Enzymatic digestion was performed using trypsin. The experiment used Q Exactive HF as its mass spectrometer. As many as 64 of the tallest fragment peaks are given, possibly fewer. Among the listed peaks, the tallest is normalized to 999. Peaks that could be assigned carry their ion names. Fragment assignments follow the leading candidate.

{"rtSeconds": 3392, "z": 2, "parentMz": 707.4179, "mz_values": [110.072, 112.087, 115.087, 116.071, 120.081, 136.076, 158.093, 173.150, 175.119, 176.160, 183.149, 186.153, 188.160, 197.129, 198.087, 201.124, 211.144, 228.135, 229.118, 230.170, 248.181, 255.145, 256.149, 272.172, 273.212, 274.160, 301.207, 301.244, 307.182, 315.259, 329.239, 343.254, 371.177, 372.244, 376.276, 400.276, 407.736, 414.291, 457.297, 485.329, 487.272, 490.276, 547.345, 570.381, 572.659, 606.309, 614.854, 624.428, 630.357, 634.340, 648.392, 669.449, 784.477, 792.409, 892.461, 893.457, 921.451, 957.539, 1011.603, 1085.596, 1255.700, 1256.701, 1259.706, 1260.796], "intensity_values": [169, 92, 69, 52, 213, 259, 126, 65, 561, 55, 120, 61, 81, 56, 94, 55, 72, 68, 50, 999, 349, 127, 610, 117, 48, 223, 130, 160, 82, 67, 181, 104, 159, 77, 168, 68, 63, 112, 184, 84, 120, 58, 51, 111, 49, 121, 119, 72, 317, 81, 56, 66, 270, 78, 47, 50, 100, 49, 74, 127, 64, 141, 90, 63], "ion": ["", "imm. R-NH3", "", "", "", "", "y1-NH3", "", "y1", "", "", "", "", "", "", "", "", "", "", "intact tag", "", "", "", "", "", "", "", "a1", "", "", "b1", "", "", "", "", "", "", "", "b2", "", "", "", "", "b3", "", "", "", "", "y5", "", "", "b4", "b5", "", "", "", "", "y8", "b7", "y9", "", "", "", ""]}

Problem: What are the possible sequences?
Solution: (+229.16)-VQIVDINVER
ID confidence: almost certain, 99%
Other candidates: -

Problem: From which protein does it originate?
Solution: Alanine dehydrogenase (Synpcc7942_1760, Q31MC9), residues 193 to 202; number of other genes with the same peptide: 1.

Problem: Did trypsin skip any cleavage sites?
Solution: There are none.

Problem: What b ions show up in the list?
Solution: b1, b2, b3, b4, b5 and b7.

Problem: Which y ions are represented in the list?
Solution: y1, y5, y8 and y9.